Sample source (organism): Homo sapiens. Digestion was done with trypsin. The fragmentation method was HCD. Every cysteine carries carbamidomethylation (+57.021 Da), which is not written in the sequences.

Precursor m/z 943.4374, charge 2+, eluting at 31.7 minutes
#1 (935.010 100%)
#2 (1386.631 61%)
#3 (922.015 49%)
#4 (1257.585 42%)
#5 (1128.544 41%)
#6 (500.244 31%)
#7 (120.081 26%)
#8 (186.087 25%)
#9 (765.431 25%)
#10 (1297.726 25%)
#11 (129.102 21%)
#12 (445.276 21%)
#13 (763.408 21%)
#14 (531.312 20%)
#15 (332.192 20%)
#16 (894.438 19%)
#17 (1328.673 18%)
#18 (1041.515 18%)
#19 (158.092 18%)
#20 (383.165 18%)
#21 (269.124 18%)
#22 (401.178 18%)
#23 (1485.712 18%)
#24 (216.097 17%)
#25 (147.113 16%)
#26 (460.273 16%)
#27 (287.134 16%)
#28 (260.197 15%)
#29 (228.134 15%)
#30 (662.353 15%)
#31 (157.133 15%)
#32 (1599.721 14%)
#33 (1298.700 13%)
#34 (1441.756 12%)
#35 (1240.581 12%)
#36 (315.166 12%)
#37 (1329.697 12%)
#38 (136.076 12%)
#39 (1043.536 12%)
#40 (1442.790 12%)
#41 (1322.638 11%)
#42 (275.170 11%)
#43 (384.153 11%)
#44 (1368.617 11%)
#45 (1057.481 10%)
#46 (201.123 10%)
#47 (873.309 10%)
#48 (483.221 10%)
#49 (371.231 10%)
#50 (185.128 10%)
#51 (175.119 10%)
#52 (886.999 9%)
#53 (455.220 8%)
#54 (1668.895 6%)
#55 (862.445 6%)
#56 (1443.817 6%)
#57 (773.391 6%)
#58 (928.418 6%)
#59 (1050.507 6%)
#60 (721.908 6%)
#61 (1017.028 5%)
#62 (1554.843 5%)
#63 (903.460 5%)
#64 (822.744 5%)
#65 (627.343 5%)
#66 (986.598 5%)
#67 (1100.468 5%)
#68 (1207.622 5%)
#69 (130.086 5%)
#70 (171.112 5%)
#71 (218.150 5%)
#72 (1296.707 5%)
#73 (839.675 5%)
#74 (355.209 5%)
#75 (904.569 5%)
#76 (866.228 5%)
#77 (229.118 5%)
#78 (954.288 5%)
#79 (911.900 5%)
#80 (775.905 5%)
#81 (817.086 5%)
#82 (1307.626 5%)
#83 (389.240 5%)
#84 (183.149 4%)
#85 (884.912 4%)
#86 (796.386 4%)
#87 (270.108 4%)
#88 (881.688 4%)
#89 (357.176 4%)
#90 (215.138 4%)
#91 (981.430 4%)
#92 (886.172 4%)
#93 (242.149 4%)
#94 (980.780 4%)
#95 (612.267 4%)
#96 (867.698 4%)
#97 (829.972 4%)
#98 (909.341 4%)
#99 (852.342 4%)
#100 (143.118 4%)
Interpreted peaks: 147.113: y1, 260.197: y2, 389.240: y3, 460.273: y4, 531.312: y5, 662.353: y6, 763.408: y7, 894.438: y8, 1041.515: y9, 1128.544: y10, 1257.585: y11, 1386.631: y12, 1485.712: y13, 1599.721: y14, 186.087: b2, 287.134: b3, 401.178: b4, 500.244: b5, 129.102: y1-H2O, 130.086: y1-NH3, 371.231: y3-H2O, 1368.617: y12-H2O, 269.124: b3-H2O, 270.108: b3-NH3, 383.165: b4-H2O, 384.153: b4-NH3, 483.221: b5-NH3, 612.267: b6-NH3, 158.092: a2, 201.123: int. VE-CO, 216.097: int. TN, 229.118: int. VE, 315.166: int. TNV, 120.081: imm F
Peptide call: NATNVEQ[+0.9840]SFMTMAAEIK
ID confidence: 99%
Chemical formula: C79H128N20O29S2
Protein: Ras-related protein Rab-1A (RAB1A, P62820)
Residues: 157-173
Order not fixed by the main ion series: N1-A2